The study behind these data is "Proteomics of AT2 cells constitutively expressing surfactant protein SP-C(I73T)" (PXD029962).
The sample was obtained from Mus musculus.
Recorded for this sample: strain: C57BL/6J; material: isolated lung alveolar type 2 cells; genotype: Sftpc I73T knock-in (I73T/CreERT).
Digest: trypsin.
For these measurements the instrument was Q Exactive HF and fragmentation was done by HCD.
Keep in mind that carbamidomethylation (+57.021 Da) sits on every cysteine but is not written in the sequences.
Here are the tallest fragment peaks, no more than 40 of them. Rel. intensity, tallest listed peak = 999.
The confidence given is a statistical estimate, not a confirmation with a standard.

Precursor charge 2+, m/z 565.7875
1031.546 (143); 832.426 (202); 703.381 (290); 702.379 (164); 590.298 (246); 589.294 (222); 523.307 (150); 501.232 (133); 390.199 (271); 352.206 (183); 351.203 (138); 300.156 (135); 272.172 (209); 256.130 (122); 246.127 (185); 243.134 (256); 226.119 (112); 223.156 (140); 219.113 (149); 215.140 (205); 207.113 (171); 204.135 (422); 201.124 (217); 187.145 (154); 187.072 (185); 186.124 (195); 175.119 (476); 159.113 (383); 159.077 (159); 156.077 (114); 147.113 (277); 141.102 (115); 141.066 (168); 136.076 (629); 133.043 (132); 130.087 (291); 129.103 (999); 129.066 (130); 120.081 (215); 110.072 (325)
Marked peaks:
| m/z | ion |
|---|---|
| 147.113 | y(1) |
| 204.135 | y(2) |
| 390.199 | y(4) |
| 589.294 | y(6) |
| 702.379 | y(7) |
| 187.072 | b(2) |
| 300.156 | b(3) |
| 129.103 | y(1)-H2O |
| 130.087 | y(1)-NH3 |
| 186.124 | y(2)-H2O |
| 501.232 | y(5)-NH3 |
| 159.077 | a(2) |
Putative peptide: ADLELAQGEGK 0.99
Mods: none
Chemical formula: C47H79N13O19
Monoisotopic mass: 1129.5615 Da
Precursor error: -0.9 ppm
Bonds covered: 7 of 10
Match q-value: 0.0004
Species: Mus musculus
Measured neutral mass: 1129.560 Da